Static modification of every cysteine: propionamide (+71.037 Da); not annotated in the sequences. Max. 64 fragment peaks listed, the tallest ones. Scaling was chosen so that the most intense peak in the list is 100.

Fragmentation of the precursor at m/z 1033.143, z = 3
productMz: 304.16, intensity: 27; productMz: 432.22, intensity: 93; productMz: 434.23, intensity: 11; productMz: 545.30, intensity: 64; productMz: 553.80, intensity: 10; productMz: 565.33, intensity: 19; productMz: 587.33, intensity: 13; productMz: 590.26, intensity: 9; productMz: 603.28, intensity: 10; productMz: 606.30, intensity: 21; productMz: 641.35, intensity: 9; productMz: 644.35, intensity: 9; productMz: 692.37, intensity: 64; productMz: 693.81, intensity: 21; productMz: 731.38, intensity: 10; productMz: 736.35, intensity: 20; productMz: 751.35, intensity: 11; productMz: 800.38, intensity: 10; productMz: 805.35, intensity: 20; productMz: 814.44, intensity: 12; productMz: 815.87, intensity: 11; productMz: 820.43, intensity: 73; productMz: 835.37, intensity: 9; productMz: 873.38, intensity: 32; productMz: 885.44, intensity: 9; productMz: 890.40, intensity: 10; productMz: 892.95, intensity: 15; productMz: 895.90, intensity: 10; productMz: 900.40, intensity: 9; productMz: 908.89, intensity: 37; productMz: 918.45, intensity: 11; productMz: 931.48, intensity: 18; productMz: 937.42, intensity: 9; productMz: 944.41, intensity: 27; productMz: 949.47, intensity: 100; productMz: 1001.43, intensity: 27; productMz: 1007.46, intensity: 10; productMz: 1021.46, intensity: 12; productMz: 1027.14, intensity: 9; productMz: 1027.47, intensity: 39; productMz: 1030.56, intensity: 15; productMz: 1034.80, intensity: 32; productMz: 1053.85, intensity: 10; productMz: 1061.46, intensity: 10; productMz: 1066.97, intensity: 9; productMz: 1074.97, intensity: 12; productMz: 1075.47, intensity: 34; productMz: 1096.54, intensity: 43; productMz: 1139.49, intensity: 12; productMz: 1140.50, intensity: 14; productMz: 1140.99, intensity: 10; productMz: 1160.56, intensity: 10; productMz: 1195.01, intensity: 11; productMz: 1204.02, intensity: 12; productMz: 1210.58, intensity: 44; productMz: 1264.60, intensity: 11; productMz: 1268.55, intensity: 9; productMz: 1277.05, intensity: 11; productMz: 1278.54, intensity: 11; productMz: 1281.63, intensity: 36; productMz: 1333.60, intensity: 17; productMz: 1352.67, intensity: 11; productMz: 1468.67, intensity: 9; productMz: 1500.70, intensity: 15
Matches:
1. FTLDCTHPVEDGIMDAANFEQFLQER, 90%
Modified residues: only the fixed ones; Chemical formula: C135H201N35O45S2; Theoretical neutral mass: 3096.3957 Da; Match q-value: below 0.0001; Neutral mass: 3096.407 Da
Annotated peaks:
mz,ion
304.16,y2
432.22,y3
545.30,y4
692.37,y5
820.43,y6
949.47,y7
1096.54,y8
1210.58,y9
1281.63,y10
1352.67,y11
693.81,b12(2+)
815.87,b14(2+)
873.38,b15(2+)
908.89,b16(2+)
944.41,b17(2+)
1001.43,b18(2+)
1074.97,b19(2+)
1139.49,b20(2+)
1277.05,b22(2+)
1333.60,b23(2+)
931.48,y7-H2O
1264.60,y10-NH3
1195.01,b21-NH3(2+)
1268.55,b22-NH3(2+)
1027.14,precursor-H2O(3+)
1027.47,precursor-NH3(3+)

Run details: The sample was taken from Homo sapiens. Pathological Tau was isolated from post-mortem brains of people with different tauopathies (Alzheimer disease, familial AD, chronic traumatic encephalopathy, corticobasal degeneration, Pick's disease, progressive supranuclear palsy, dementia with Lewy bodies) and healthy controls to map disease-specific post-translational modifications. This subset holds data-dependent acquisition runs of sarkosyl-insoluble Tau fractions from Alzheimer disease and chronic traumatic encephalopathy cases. Sample details: material: cerebral cortex; clinical group: Alzheimer disease; extract: sarkosyl-insoluble fraction. Digestion was done with trypsin. These spectra were measured on timsTOF Pro.